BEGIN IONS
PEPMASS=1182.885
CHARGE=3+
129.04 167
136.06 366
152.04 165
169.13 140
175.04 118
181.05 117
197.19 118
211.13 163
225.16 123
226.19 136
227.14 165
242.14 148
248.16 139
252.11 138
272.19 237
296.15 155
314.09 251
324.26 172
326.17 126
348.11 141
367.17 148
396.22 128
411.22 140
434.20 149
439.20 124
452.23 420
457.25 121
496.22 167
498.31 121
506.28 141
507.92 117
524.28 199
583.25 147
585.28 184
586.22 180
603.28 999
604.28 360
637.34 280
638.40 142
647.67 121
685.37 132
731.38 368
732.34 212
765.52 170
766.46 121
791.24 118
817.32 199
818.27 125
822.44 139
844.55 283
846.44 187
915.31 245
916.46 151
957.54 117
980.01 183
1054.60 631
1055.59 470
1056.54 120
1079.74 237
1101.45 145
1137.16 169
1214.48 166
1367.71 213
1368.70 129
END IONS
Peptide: no confident match

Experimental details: The sample was taken from Mus musculus. Measured on Orbitrap Fusion Lumos. Fragment tolerance: 0.5 m/z.